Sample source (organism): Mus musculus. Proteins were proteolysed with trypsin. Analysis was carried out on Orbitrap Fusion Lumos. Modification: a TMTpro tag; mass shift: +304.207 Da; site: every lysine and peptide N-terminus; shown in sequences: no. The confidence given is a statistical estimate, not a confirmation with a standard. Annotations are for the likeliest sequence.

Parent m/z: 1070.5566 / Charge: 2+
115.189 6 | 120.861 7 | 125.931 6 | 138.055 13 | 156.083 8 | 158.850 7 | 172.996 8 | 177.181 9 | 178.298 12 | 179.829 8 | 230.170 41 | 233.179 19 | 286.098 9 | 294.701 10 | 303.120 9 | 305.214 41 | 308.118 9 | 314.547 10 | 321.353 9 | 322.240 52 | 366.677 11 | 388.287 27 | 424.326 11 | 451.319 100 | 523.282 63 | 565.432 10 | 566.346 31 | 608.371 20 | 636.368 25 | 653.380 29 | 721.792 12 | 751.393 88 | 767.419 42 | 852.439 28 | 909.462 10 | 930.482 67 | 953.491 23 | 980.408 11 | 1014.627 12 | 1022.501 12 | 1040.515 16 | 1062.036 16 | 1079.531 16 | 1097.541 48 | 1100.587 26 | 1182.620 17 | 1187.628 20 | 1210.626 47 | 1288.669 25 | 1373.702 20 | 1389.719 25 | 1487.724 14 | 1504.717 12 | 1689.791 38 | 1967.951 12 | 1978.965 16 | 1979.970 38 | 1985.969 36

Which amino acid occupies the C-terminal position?
Lysine, i.e. K.

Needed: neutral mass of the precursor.
Take the m/z, subtract 1.00728, multiply what remains by 2, and you get 2139.099 Da.

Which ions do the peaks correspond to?
451.319 y1 | 566.346 y2 | 653.380 y3 | 767.419 y4 | 930.482 y5 | 1100.587 y7 | 1187.628 y8 | 1288.669 y9 | 1389.719 y10 | 523.282 b1 | 636.368 b2 | 751.393 b3 | 852.439 b4 | 953.491 b5 | 1040.515 b6 | 1097.541 b7 | 1210.626 b8 | 1487.724 b10 | 1689.791 b12 | 1022.501 b6-H2O | 1079.531 b7-H2O | 608.371 a2 | 1062.036 prec-NH3^2+ | 305.214 cleaved tag

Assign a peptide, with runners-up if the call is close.
W(diox)IDTTSGIYNSDK, 90%

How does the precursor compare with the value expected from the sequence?
A theoretical m/z of 1070.5563 puts the error at +0.3 ppm.

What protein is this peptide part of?
LIM domain only 7 (Lmo7, A0AAQ4VMW3), residues 1128 to 1140.